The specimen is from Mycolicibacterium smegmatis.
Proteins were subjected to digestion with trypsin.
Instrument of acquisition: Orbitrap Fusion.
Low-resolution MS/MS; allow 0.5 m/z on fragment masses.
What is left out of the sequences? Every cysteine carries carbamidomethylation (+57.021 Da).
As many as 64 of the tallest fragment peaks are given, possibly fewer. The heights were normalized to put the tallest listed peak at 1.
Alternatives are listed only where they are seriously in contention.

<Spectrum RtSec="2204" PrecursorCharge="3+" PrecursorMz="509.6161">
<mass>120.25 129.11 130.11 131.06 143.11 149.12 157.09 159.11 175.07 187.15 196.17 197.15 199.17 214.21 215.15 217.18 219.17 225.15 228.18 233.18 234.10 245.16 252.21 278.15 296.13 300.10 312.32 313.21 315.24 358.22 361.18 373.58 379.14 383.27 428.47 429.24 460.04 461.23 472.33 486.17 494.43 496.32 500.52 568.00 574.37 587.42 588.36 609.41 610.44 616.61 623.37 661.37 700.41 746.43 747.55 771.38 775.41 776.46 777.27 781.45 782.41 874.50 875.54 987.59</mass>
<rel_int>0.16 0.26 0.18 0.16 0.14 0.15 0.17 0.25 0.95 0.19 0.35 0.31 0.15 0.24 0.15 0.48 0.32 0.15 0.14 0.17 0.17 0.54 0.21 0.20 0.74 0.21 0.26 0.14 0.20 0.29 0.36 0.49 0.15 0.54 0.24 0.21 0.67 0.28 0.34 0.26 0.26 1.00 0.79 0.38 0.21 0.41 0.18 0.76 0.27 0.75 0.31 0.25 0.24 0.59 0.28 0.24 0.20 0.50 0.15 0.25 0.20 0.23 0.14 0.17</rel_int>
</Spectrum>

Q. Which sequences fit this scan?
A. TGHPFLQHLLAHR [0.99]

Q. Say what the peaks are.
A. 175.07 = y1+ | 312.32 = y2+ | 383.27 = y3+ | 496.32 = y4+ | 609.41 = y5+ | 746.43 = y6+ | 373.58 = y6++ | 874.50 = y7+ | 987.59 = y8+ | 494.43 = y8++ | 568.00 = y9++ | 616.61 = y10++ | 159.11 = b2+ | 296.13 = b3+ | 781.45 = b7+ | 460.04 = b8++ | 278.15 = b3-H2O+ | 157.09 = y1-H2O+ or y2++ | 610.44 = y5+ iso1 | 747.55 = y6+ iso1 | 875.54 = y7+ iso1

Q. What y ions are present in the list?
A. y1, y2, y3, y4, y5, y6, y7, y8, y9 and y10.

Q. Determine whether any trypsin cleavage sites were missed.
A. It has none.